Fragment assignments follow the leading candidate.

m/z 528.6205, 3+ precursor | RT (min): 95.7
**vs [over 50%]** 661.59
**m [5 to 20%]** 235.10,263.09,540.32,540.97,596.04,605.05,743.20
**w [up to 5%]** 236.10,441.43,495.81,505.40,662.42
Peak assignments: 540.32 y9++ | 605.05 y10++ +E | 661.59 y11++ +I | 743.20 y12++ +Y | 263.09 b2 +VY | 596.04 y10-H2O++ | 235.10 a2
Proposed peptide: VYIEPLTHDFIAR[Label:13C(6)15N(4)], high
Modified residues: a heavy SILAC label on R13
Chemical formula: C68[13C]6H112N14[15N]4O20
Precursor mass error: +0.9 ppm
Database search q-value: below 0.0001
From protein: Carbamoyl phosphate synthase large chain (carB, A6QGA4)
Neutral mass: 1582.840 Da
Residues whose order the peaks leave open: P5-R13

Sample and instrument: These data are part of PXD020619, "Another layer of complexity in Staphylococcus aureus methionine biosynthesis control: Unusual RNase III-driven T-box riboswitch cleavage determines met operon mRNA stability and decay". This one is from Staphylococcus aureus subsp. aureus str. Newman. Peptides were produced with trypsin as the protease. Fragmentation type: CID. Fragment tolerance: 0.5 m/z.